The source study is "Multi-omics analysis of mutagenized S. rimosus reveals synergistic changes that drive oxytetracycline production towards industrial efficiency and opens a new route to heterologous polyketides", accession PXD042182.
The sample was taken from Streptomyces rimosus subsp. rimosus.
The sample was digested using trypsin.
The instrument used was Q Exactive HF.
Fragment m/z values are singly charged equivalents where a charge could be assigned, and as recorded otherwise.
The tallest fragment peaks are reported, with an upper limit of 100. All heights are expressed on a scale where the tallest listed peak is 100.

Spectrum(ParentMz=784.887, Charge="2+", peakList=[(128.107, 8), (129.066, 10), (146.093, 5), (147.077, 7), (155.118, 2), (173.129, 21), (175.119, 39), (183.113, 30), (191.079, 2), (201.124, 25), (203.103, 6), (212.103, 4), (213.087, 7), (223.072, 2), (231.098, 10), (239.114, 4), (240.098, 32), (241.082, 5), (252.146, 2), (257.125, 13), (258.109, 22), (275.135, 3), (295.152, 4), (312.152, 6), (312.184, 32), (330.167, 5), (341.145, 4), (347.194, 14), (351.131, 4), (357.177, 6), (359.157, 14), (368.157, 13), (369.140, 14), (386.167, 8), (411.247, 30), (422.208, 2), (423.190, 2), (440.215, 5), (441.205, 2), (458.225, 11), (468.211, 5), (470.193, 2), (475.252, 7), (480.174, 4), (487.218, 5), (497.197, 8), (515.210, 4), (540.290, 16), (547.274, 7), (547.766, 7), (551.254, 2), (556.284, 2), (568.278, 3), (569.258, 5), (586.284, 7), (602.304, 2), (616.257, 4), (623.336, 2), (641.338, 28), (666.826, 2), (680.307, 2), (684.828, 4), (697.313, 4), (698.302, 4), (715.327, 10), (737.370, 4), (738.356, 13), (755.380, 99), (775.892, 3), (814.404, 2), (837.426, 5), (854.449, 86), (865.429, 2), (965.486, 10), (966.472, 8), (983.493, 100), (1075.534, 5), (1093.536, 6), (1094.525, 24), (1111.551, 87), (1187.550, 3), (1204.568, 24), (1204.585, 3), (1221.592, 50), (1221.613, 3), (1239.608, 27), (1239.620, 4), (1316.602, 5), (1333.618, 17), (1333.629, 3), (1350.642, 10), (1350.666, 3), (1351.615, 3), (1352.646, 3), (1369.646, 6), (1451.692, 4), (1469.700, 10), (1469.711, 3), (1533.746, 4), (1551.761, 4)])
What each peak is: 173.129: a2+; 175.119: y1+; 183.113: b2-H2O+; 201.124: b2+; 203.103: int. TE-CO; 213.087: int. TE-H2O; 231.098: int. TE; 240.098: int. EQ-H2O; 257.125: int. QQ; 258.109: int. EQ; 295.152: y2-NH3+; 330.167: b3+; 341.145: int. TEQ-H2O; 357.177: int. QEV; 359.157: int. TEQ; 368.157: int. EQQ-H2O; 386.167: int. EQQ; 411.247: y3+; 440.215: b4-H2O+; 458.225: b4+; 487.218: int. TEQQ; 515.210: int. EQQE; 540.290: y4+; 547.274: y9-H2O++; 547.766: y9-NH3++; 556.284: y9++; 568.278: b5-H2O+; 569.258: b5-NH3+; 586.284: b5+; 641.338: y5+; 684.828: y11++; 697.313: b6-H2O+; 698.302: b6-NH3+; 715.327: b6+; 737.370: y6-H2O+; 738.356: y6-NH3+; 755.380: y6+; 837.426: y7-NH3+; 854.449: y7+; 965.486: y8-H2O+; 966.472: y8-NH3+; 983.493: y8+; 1093.536: y9-H2O+; 1094.525: y9-NH3+; 1111.551: y9+; 1221.592: y10-H2O+; 1239.608: y10+; 1350.642: y11-H2O+; 1351.615: y11-NH3+; 1451.692: y12-H2O+; 1469.700: y12+
Best match: VTEQQEVNTEVHR (confidence 99%)
PTMs: none
Calculated monoisotopic mass: 1567.7590 Da
Backbone bonds with an ion: 11 of 12
Protein: PRC-barrel domain protein (SRIMR7_11620, A0ABY3YY85)
Organism: Streptomyces rimosus
Precursor neutral mass: 1567.759 Da
Stretches of unproven order: V11-H12